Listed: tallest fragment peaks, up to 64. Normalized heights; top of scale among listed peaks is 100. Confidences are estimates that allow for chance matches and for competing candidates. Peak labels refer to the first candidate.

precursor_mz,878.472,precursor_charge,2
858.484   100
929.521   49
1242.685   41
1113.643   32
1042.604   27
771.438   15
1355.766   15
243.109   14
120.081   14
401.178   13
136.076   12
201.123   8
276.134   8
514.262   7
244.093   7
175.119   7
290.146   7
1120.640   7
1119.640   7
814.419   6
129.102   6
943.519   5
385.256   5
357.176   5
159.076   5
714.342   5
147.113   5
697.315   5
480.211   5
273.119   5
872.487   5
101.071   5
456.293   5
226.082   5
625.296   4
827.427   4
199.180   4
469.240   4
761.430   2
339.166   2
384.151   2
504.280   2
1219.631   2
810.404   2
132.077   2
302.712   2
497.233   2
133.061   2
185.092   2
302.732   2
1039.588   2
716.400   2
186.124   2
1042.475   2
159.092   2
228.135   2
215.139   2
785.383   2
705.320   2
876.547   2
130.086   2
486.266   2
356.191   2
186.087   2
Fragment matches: 858.484 = y(8) | 929.521 = y(9) | 1242.685 = y(12) | 1113.643 = y(11) | 1042.604 = y(10) | 1355.766 = y(13) | 243.109 = internal NQ | 120.081 = imm. F | 401.178 = b(4) | 514.262 = b(5) | 175.119 = y(1) | 385.256 = y(3) | 159.076 = b(2) | 714.342 = b(7) | 697.315 = b(7)-NH3 | 273.119 = b(3) | 101.071 = imm. Q | 456.293 = y(4) | 625.296 = b(6)-H2O | 827.427 = b(8) | 761.430 = y(7) | 384.151 = b(4)-NH3 | 810.404 = b(8)-NH3 | 497.233 = b(5)-NH3 | 486.266 = a(5) | 356.191 = internal NQL | 186.087 = internal AN
Interpretation: SANQLEALAPGTFAPLR
Confidence: secure
Mods: none
Calculated mass: 1754.9315 Da
Share of listed intensity explained: 70%
Bonds covered: 12 of 16
Precursor neutral mass: 1754.929 Da

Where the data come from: The sample originates from Homo sapiens. The fragments were produced by HCD.